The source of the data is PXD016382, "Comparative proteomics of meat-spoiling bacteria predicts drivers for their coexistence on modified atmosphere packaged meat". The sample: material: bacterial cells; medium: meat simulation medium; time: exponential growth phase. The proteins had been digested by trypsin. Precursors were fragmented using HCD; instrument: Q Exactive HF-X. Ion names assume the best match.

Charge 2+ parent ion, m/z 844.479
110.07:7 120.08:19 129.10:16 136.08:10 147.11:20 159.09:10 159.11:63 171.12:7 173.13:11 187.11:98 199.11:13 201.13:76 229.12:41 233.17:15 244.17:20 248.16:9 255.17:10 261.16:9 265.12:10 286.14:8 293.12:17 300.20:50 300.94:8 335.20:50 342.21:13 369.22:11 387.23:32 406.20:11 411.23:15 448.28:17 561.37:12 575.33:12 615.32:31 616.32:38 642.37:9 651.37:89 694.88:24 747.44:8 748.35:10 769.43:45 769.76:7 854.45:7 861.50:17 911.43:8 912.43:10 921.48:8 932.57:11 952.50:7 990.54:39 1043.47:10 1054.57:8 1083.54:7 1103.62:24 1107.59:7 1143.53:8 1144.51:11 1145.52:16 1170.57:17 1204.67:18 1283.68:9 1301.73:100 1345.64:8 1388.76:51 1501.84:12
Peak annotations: 147.11 [y1+]; 248.16 [y2+]; 335.20 [y3+]; 448.28 [y4+]; 561.37 [y5+]; 747.44 [y6+]; 861.50 [y7+]; 990.54 [y8+]; 1103.62 [y9+]; 1204.67 [y10+]; 1301.73 [y11+]; 651.37 [y11++]; 1388.76 [y12+]; 694.88 [y12++]; 1501.84 [y13+]; 187.11 [b2+]; 300.20 [b3+]; 387.23 [b4+]; 129.10 [y1-H2O+]; 642.37 [y11-H2O++]; 369.22 [b4-H2O+]; 159.11 [a2+]; 171.12 [internal-PT-CO]; 173.13 [internal-IS-CO]; 199.11 [internal-PT]; 201.13 [internal-IS]; 286.14 [internal-SPT]; 159.09 [immonium W]
Matches: {"SVISPTIENWLISTK": "near certain"}
PTMs: none
Intensity explained: 64%
Protein match: DEAD-box ATP-dependent RNA helicase CshB (cshB, A0AAW9K4T5)
Organism: Carnobacterium maltaromaticum
Order not fixed by the main ion series: S1-V2